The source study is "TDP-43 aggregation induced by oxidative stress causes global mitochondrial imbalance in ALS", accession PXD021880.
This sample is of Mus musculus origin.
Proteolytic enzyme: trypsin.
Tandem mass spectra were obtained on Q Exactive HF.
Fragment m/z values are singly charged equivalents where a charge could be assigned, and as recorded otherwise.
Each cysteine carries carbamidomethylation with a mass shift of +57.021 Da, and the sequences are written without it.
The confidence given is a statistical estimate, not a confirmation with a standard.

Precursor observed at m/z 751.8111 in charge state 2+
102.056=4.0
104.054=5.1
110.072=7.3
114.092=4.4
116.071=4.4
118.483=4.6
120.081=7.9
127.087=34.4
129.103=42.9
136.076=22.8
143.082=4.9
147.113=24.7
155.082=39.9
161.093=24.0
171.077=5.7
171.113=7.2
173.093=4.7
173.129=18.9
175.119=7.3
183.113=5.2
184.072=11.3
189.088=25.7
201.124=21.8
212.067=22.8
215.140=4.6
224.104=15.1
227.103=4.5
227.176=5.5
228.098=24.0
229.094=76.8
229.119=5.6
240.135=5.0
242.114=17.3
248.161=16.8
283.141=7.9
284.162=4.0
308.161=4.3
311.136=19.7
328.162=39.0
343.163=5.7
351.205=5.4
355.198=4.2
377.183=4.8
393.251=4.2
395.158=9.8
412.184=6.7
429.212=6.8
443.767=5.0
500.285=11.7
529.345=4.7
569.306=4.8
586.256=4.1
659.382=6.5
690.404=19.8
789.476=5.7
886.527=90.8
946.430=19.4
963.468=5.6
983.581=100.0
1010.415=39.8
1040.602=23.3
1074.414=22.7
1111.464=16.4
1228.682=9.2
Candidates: {"NNVTPDM[Oxidation]EEM[Oxidation]YK": "90%"}
Elemental formula: C61H95N15O25S2
Theoretical neutral mass: 1501.6065 Da
Precursor error: +0.8 ppm
Matched intensity: 34%
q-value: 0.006
Organism: Mus musculus
Stretches of unproven order: P5-E8, E9-Y11
What each peak is:
- y1+, 147.113
- y4+, 586.256
- y8+, 1074.414
- b2+, 229.094
- b3+, 328.162
- b4+, 429.212
- y1-H2O+, 129.103
- y8-CH4SO+, 1010.415
- y9-CH4SO+, 1111.464
- b2-NH3+, 212.067
- b3-NH3+, 311.136
- b4-NH3+, 412.184
- E immonium, 102.056
- M immonium, 104.054
- Y immonium, 136.076